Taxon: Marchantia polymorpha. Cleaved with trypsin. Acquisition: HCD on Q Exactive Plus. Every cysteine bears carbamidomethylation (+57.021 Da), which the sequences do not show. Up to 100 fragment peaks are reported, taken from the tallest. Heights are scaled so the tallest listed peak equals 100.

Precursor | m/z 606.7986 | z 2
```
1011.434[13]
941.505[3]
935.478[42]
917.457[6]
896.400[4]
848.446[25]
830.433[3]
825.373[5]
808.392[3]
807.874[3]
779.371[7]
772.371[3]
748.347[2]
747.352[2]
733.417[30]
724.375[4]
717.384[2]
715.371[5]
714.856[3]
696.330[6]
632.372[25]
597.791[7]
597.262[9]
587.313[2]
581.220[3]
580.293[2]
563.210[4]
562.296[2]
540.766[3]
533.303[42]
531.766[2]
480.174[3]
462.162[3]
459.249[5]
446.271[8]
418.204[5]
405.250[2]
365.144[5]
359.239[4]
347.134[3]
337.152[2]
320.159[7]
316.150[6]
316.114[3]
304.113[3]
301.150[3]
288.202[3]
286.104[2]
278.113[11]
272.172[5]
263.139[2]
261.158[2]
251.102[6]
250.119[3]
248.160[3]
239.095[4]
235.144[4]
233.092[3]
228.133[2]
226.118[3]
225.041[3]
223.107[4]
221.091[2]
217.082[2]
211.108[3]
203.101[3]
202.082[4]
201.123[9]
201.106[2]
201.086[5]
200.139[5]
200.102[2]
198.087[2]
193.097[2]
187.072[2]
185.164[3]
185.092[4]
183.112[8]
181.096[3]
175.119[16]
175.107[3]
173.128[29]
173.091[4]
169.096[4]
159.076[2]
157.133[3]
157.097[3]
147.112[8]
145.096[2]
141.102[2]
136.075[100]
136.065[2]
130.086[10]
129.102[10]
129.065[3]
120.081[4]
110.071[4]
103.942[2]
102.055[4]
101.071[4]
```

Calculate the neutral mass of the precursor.
1211.583 Da, calculated as (m/z − 1.00728) × 2.

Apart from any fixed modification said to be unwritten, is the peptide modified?
No modifications to list.

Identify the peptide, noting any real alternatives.
GGYSDTVSSAIR, probability 99%

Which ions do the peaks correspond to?
175.119,y1
288.202,y2
359.239,y3
446.271,y4
533.303,y5
632.372,y6
733.417,y7
848.446,y8
935.478,y9
278.113,b3
365.144,b4
480.174,b5
581.220,b6
830.433,y8-H2O
540.766,y10-H2O++
347.134,b4-H2O
462.162,b5-H2O
563.210,b6-H2O
250.119,a3
337.152,a4
597.791,precursor-H2O++
159.076,int. SA
173.128,int. TV-CO
183.112,int. TV-H2O
193.097,int. GY-CO
201.123,int. TV
217.082,int. DT
221.091,int. GY
223.107,int. YS-CO
233.092,int. YS-H2O
251.102,int. YS
286.104,int. SDT-H2O
304.113,int. SDT
316.150,int. DTV
136.075,Imm-Y

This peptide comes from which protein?
RING-type domain-containing protein (AXG93_2016s1280, A0A176VWE2), residues 228 to 239 (other genes whose proteins hold it: 1).

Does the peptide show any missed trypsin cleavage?
No.

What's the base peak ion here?
What appears at m/z 136.075 is Imm-Y, namely the immonium ion of tyrosine.

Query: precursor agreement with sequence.
By calculation the m/z is 606.7964, which means an error of +3.6 ppm.